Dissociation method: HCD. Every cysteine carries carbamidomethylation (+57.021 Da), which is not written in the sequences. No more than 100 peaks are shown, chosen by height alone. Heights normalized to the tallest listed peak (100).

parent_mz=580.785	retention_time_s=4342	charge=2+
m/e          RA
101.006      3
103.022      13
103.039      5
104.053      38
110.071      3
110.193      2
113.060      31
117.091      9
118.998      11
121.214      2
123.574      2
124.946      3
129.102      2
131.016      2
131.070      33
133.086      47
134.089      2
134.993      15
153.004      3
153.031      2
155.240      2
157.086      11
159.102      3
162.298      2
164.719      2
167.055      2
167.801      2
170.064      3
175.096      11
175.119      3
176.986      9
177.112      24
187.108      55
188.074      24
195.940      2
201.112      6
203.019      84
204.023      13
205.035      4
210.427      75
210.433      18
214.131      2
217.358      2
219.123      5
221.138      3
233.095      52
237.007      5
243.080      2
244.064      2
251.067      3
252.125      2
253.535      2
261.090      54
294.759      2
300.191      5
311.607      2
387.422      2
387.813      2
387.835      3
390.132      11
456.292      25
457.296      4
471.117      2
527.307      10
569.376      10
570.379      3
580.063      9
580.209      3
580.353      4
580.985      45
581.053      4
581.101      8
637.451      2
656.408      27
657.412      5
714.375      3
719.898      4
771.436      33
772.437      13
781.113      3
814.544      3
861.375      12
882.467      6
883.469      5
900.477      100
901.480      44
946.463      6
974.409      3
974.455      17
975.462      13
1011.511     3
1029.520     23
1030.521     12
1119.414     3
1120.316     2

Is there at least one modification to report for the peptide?
No, none.

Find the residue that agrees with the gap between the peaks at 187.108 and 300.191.
The interval measures 113.083 and matches leucine or isoleucine (L/I), residue mass 113.084.

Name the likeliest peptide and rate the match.
* MEEDSIRLPA, very strong

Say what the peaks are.
104.053 immonium M, 187.108 y2, 233.095 a2, 243.080 b2-H2O, 261.090 b2, 300.191 y3, 390.132 b3, 456.292 y4, 457.296 y4 13C, 569.376 y5, 570.379 y5 13C, 656.408 y6, 657.412 y6 13C, 771.436 y7, 772.437 y7 13C, 861.375 b7, 882.467 y8-H2O, 883.469 y8-H2O 13C, 900.477 y8, 901.480 y8 13C, 946.463 a8, 974.455 b8, 975.462 b8 13C, 1011.511 y9-H2O, 1029.520 y9, 1030.521 y9 13C

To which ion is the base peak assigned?
The signal at m/z 900.477 is annotated y8: the last 8 residues (EDSIRLPA), charge 1+.

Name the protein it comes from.
Transcription factor ETV6 (ETV6, P41212), residues 43 to 52.